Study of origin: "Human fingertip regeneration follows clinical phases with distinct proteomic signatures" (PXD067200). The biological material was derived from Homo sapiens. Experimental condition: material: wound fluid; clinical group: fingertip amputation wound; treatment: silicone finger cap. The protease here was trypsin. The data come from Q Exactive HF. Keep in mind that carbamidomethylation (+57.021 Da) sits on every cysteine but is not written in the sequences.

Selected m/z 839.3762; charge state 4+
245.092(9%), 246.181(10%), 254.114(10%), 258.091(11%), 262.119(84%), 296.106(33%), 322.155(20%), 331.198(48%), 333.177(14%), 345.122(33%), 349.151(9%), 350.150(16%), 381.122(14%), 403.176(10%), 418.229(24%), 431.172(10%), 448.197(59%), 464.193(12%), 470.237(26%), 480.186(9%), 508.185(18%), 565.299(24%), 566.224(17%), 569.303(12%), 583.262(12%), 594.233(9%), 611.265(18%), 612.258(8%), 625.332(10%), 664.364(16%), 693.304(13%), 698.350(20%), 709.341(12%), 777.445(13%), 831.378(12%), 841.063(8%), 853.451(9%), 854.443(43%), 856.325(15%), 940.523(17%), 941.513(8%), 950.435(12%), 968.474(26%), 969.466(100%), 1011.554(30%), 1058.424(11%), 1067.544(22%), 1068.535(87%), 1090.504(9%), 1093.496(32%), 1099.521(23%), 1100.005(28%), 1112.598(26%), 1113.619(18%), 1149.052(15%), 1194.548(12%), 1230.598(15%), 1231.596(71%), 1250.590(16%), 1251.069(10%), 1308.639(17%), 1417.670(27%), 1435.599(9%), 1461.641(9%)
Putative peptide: SPCYGYQW(ox)VSEEHEEAHHTAYLVFSPSK
Reliability: high, 85%
Modified residues: oxidation on W8 | Formula: C151H208N38O48S | Calculated monoisotopic mass: 3353.4724 Da | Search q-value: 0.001 | Organism: Homo sapiens
Peak identities:
ion	m/z
y3	331.20
b3	345.12
int GYQ	349.15
int CYG	381.12
y4	418.23
b4	508.19
y5	565.30
y11^2	625.33
y6	664.36
y7	777.45
b7	856.33
y8	940.52
y9	1011.55
b8	1058.42
y19-H2O^2	1090.50
y19^2	1099.52
y10	1112.60
y20^2	1149.05